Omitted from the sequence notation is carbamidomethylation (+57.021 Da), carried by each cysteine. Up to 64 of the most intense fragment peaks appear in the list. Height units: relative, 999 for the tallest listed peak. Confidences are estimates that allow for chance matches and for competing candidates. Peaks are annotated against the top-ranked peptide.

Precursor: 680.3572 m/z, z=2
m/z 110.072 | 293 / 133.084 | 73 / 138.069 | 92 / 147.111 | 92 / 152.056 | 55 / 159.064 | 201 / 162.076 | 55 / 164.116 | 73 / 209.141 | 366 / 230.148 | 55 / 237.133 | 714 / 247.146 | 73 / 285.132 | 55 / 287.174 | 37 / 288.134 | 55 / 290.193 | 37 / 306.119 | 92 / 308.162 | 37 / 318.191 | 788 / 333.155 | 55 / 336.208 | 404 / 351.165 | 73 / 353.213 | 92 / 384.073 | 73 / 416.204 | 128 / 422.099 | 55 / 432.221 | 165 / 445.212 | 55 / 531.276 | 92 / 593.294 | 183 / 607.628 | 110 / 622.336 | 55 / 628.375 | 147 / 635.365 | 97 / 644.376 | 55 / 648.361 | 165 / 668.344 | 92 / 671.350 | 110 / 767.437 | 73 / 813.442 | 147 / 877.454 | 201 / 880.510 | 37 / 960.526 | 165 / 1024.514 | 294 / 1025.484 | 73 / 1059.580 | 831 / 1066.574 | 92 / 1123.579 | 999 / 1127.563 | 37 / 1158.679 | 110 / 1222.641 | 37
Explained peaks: y(1)+ at 147.11, y(3)+ at 351.17, y(5)+ at 593.29, y(8)+ at 877.45, y(9)+ at 1024.51, y(10)+ at 1123.58, y(11)+ at 1222.64, b(2)+ at 237.13, b(3)+ at 336.21, b(6)+ at 668.34, b(8)+ at 880.51, b(10)+ at 1066.57, y(2)-CH4SO+ at 230.15, y(3)-H2O+ at 333.16, y(8)-CH4SO+ at 813.44, y(10)-CH4SO+ at 1059.58, b(3)-H2O+ at 318.19, a(2)+ at 209.14, precursor-CH4SO++ at 648.36, precursor-H2O++ at 671.35, internal-VFGQ at 432.22, H immonium at 110.07
Interpretation: HVVFGQVIEGM(ox)K (secure)
Modifications: oxidation on M11 | Formula: C61H98N16O17S | Error: -1.3 ppm | Share of listed intensity explained: 72% | Bonds covered: 10 of 11 | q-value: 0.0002 | Measured neutral mass: 1358.700 Da

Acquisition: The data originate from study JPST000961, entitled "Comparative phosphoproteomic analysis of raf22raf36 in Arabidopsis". Sample origin: Arabidopsis thaliana. Digestion enzyme: trypsin. Tandem mass spectra were obtained on TripleTOF 5600.